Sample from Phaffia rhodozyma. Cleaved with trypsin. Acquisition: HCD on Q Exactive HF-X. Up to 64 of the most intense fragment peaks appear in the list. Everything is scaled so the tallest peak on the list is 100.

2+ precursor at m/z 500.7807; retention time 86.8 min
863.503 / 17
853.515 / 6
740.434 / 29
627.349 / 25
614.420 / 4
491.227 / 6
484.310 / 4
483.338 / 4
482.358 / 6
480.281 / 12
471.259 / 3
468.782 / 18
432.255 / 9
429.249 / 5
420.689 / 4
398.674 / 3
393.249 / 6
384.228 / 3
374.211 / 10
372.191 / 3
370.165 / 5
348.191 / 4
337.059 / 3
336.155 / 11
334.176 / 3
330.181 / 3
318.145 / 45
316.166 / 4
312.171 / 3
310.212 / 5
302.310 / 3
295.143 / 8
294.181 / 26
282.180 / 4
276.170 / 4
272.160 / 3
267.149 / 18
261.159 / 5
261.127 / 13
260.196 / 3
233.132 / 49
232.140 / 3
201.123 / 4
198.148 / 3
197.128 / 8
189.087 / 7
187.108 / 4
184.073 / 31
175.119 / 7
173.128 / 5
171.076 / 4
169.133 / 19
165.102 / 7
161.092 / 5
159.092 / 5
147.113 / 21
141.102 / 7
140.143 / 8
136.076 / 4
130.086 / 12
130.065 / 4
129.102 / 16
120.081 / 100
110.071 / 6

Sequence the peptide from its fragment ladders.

Precursor m/z 500.7807, charge 2+, neutral mass 999.547 Da.

y series | from C-terminus | start H2O + H+ (19.018):
y1 147.113: +128.095 = K
y2 294.181: +147.068 = F
y3 393.249: +99.068 = V
y4 480.281: +87.032 = S
y5 627.349: +147.068 = F
y6 740.434: +113.085 = L/I
y7 853.515: +113.081 = L/I
Interval from the last y ion to the full peptide (MH+): 147.04 = M(+15.99)

b ladder, read from the N-terminal end, beginning with a proton (1.007):
b2 261.127: +260.120 = perhaps L/I + M(+15.99), or P + Y (order unknown)
b3 374.211: +113.084 = L/I

The sequence assigned to this spectrum is M[+15.9949]LLFSVFK, and its computed mass is 999.546 Da. The masses do not tell L from I, so that choice is not read from the ladders.

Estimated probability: 0.99
Peak labels: 120.081: immonium F; 129.102: y1-H2O; 130.086: y1-NH3; 147.113: y1; 187.108: SV internal; 197.128: b2-CH4SO; 233.132: a2; 261.127: b2; 261.159: LF internal; 276.170: y2-H2O; 294.181: y2; 310.212: b3-CH4SO; 316.166: FSV-H2O internal; 330.181: LFS-H2O internal; 334.176: FSV internal; 348.191: LFS internal; 374.211: b3; 393.249: y3; 468.782: precursor-CH4SO++; 480.281: y4; 627.349: y5; 740.434: y6; 853.515: y7